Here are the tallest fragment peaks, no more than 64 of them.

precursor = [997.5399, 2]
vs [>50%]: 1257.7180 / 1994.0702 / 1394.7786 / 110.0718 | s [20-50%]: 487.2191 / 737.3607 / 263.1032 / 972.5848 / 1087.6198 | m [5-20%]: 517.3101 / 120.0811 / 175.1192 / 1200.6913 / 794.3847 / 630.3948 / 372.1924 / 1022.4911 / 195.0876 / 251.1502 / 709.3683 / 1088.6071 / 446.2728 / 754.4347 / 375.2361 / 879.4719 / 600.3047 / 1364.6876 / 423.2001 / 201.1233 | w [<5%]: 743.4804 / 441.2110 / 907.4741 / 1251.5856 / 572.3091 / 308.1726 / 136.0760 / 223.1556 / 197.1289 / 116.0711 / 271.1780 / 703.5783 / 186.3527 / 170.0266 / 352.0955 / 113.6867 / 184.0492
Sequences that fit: {"[Gln->pyro-Glu]-QIFDIHGLDTQIIAASIR": "very strong"}
Monoisotopic mass: 1993.0633 Da; Mass error: +1.0 ppm; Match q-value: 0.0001; Protein match: Transaldolase (tal, P19669); Species: Bacillus subtilis; Observed mass: 1993.065 Da
Identified fragments: y1 +R (175.1192), y3 +SI (375.2361), y4 +A (446.2728), y5 +A (517.3101), y6 +I (630.3948), y7 +I (743.4804), y9 +TQ (972.5848), y10 +D (1087.6198), y11 +L (1200.6913), y12 +G (1257.7180), y13 +H (1394.7786), y14++ +I (754.4347), b3 +[Gln->pyro-Glu]-QIF (372.1924), b4 +D (487.2191), b5 +I (600.3047), b6 +H (737.3607), b7 +G (794.3847), b8 +L (907.4741), b9 +D (1022.4911), b12 +TQI (1364.6876), y2-NH3 (271.1780), a2 (197.1289), a5 (572.3091), a6 (709.3683), a8 (879.4719), parent (1994.0702), int. HG (195.0876), int. SI (201.1233), int. IH-CO (223.1556), int. IH (251.1502), int. FD (263.1032), int. IHG (308.1726), int. DIHG (423.2001), immonium H (110.0718), immonium F (120.0811)

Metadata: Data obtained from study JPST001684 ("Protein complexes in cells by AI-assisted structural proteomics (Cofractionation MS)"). The sample originates from Bacillus subtilis subsp. subtilis str. 168. Sample details: strain: 168. Digestion of the proteins employed trypsin. These spectra were measured on Q Exactive.